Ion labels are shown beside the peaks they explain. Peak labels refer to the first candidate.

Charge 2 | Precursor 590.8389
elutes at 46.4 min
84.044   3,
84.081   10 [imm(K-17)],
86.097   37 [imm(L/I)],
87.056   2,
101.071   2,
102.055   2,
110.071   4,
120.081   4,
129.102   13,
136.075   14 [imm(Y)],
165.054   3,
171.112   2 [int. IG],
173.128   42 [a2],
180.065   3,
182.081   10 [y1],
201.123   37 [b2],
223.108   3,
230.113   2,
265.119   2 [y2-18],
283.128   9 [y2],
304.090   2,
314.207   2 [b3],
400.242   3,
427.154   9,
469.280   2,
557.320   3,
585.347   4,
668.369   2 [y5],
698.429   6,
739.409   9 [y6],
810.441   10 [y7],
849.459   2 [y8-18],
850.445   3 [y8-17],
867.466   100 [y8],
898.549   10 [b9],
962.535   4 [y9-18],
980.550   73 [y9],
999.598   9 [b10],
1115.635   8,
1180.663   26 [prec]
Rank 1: SLIGAARTKTY
ID confidence: high, 99%
PTMs: none
Elemental formula: C52H89N15O16
Precursor error: +1.8 ppm
Explained intensity: 84%
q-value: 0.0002
Source protein: PRELI domain containing protein 3B (PRELID3B, Q9Y3B1)
Position in protein: 67-77
Species: Homo sapiens
Measured neutral mass: 1179.663 Da
Order taken from the database: S1-L2, R7-K9

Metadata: The sample analysed here came from Homo sapiens. Protease: none. Measured on orbitrap.